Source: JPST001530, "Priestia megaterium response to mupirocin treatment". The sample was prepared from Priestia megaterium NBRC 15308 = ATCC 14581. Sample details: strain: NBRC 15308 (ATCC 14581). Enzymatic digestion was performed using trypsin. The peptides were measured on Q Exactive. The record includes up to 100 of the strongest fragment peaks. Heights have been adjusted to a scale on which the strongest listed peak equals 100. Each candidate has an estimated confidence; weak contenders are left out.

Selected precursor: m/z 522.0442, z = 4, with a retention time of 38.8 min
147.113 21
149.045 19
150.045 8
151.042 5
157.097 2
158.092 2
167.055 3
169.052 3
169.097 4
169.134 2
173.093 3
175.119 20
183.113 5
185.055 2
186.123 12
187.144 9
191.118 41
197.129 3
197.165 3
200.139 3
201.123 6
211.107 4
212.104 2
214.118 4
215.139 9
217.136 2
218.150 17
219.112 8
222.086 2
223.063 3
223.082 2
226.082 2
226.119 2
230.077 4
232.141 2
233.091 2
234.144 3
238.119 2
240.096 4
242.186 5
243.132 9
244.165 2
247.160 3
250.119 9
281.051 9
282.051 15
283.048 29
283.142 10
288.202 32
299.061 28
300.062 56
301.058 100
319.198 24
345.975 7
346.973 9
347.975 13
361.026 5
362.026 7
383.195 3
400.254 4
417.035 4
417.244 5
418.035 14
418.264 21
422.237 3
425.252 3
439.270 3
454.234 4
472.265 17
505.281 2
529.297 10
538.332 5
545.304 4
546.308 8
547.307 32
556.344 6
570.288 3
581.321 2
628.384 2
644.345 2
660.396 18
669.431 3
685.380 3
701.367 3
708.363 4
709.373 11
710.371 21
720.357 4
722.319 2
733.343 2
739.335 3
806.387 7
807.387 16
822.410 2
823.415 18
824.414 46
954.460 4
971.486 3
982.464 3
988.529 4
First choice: IKNVTIENGKDNVLEVTAK (confidence 99%)
Chemical formula: C90H157N25O31
Error: -0.0 ppm
Intensity explained: 19%
Backbone bonds with an ion: 11 of 18
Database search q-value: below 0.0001
Residues the ladder does not order: I1-K2, N3-T5, N8-K10, D11-V13
Peak labels: y1+ 147.113, y2-H2O+ 200.139, y2-NH3+ 201.123, y2+ 218.150, b2+ 242.186, y3+ 319.198, y4-H2O+ 400.254, y4+ 418.264, y5-H2O+ 529.297, b5-H2O+ 538.332, y5+ 547.307, b5+ 556.344, y12++ 644.345, y6+ 660.396, b6+ 669.431, y9+ 988.529